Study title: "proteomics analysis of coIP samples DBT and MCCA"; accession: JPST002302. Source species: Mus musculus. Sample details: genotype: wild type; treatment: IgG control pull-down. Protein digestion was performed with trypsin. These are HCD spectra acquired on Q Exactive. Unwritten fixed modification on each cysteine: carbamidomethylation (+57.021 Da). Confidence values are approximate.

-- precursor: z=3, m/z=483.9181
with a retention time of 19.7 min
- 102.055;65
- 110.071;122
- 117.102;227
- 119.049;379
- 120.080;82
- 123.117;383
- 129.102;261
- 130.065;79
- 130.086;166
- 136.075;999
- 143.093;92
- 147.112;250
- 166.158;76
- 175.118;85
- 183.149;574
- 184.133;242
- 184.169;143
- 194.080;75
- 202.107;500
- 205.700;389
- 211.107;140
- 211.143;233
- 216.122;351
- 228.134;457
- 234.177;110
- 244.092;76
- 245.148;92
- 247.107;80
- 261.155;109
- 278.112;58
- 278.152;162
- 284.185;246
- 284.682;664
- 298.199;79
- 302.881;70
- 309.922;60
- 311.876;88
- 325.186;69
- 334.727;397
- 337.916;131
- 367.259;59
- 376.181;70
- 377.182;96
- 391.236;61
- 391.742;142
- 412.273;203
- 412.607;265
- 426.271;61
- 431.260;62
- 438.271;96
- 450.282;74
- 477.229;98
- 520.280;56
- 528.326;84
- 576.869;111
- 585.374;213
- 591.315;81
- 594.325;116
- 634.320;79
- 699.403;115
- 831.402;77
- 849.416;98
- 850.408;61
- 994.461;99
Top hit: VQPIYGGTNEIMK
Assignment confidence: 99%
Modified residues: none
Elemental formula: C64H104N16O20S
Precursor error: -0.6 ppm
Protein match: Long-chain specific acyl-CoA dehydrogenase, mitochondrial (Acadl, P51174)
Organism: Mus musculus
Order not fixed by the main ion series: V1-Q2, G6-T8
Matched peaks: immonium Y at 136.075; b2 at 228.134; y1-H2O at 129.102; y1 at 147.112; y1-NH3 at 130.086; y2 at 278.152; b2-NH3 at 211.107; y9-H2O at 994.461; y8 at 849.416; b4 at 438.271; y5 at 634.320; y8-H2O at 831.402; b3 at 325.186; immonium E at 102.055; y3 at 391.236; internal-YGG at 278.112; y4 at 520.280